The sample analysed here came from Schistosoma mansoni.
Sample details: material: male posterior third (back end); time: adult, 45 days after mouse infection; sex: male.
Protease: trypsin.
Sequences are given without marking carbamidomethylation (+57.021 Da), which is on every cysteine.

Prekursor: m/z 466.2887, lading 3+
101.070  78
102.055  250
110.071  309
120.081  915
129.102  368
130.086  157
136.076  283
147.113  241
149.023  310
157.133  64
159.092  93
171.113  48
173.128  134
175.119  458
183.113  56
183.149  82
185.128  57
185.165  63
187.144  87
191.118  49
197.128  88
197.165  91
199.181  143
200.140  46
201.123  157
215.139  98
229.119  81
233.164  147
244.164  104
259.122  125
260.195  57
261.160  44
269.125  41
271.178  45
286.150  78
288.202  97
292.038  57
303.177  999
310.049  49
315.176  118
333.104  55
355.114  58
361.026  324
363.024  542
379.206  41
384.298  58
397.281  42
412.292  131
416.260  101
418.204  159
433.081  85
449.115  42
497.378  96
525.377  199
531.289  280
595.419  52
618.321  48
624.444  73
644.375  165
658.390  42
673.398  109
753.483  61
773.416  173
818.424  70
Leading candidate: KVAIIVEIIDQR [firm, 99%]
Chemical formula: C63H113N17O18
Theoretical neutral mass: 1395.8449 Da
Error: -0.5 ppm
Explained intensity: 34%
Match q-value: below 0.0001
Protein match: Large ribosomal subunit protein eL14 (Q15ER7)
Location: 24-35
Species: Schistosoma mansoni
Peak assignments:
  101.070 immonium Q
  102.055 immonium E
  175.119 y1
  286.150 y2-NH3
  303.177 y2
  384.298 a4
  397.281 int(VAII)
  412.292 b4
  418.204 y3
  497.378 a5
  525.377 b5
  531.289 y4
  624.444 b6
  644.375 y5
  753.483 b7
  773.416 y6